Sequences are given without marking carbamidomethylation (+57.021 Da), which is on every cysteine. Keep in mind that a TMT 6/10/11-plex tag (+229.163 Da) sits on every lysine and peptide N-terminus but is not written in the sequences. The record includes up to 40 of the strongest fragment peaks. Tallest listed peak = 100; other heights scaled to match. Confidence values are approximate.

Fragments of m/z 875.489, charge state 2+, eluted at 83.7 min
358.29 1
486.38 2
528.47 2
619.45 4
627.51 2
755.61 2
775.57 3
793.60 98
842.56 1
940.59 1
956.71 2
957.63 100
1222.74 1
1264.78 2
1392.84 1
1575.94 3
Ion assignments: 358.29 = b1, 486.38 = y4, 528.47 = b3, 627.51 = b4, 755.61 = b5, 775.57 = y7-H2O, 793.60 = y7, 842.56 = b6, 940.59 = b7-NH3, 957.63 = b7, 1222.74 = y11, 1264.78 = b10, 1392.84 = y13, 1575.94 = b13
Sequence: QGIVQSDPPIPVDR 99%
Monoisotopic mass: 1748.9624 Da
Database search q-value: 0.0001
Source protein: ADP-ribosylation factor-binding protein GGA3 (GGA3, Q9NZ52)
Position in protein: 141-154
Precursor neutral mass: 1748.963 Da
Order not fixed by the main ion series: G2-I3, P8-I10, P11-D13

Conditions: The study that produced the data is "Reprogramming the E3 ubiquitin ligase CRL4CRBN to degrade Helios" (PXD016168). Source organism: Homo sapiens. Experimental condition: run type: fraction series; strain: Jurkat; material: cells; health: T-cell acute lymphoblastic leukemia cell line; time: 4 hours; tmt channels: vehicle (DMSO) x3, ALV1 1 µM, ALV2 1 µM; fraction: 21. Protease: trypsin. Fragment spectra were generated by CID and measured on Orbitrap Fusion Lumos. Fragment tolerance: 0.5 m/z.